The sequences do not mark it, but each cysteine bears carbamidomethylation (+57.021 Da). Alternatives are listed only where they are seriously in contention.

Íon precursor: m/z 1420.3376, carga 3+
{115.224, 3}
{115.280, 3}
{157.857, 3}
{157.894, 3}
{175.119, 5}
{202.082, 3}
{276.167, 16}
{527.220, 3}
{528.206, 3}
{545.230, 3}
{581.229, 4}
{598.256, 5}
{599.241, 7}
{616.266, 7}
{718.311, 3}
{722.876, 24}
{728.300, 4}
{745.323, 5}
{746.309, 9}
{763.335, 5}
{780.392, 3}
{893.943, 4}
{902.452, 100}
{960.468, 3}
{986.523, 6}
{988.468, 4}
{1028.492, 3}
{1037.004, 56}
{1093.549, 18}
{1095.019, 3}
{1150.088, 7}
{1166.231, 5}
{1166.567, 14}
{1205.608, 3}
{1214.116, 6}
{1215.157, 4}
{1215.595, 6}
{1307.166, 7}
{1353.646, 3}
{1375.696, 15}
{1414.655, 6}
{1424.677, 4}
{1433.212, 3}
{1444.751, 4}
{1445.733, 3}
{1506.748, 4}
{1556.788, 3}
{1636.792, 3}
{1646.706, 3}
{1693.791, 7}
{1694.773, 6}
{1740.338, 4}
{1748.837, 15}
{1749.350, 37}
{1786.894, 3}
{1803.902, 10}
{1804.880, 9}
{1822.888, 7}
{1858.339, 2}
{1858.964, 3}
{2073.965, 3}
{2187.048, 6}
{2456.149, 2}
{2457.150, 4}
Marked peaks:
175.119,y1 +R
276.167,y2 +T
986.523,y9
1444.751,y13
722.876,y13(2+)
780.392,y14(2+) +D
1803.902,y16 +PF
902.452,y16(2+)
988.468,y18(2+) +GD
1037.004,y19(2+) +P
1093.549,y20(2+) +L
1150.088,y21(2+) +I
1214.116,y22(2+) +Q
1307.166,y23(2+) +W
1375.696,y24(2+) +H
1433.212,y25(2+) +D
1506.748,y26(2+) +F
1748.837,y30(2+)
202.082,b2 +SN
545.230,b6
616.266,b7 +A
763.335,b8 +F
1646.706,b15
1786.894,y16-NH3
893.943,y16-NH3(2+)
1028.492,y19-NH3(2+)
1205.608,y22-NH3(2+)
1424.677,y25-NH3(2+)
1740.338,y30-NH3(2+)
527.220,b6-H2O
528.206,b6-NH3
598.256,b7-H2O
599.241,b7-NH3
745.323,b8-H2O
746.309,b8-NH3
1414.655,parent-NH3(3+)
1749.350,y30(2+)+i
Possible peptides:
* SNTGGQAFPQCVFDHWQILPGDPFDNTSRPSQVVAETR | almost certain
Precursor mass error: -0.4 ppm; Cleavages seen: 19 of 37; Species: Bos taurus; Measured neutral mass: 4257.991 Da; Order taken from the database: S1-N2, T3-Q6, P9-V12, G21-D22, P23-F24, N26-R29, P30-E36

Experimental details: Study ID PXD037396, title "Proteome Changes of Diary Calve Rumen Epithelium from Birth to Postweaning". The analysed material came from Bos taurus. Conditions of this sample: strain: Holstein; material: rumen epithelium. The peptides result from digestion with trypsin. The spectra come from Q Exactive HF, and fragmentation was by HCD.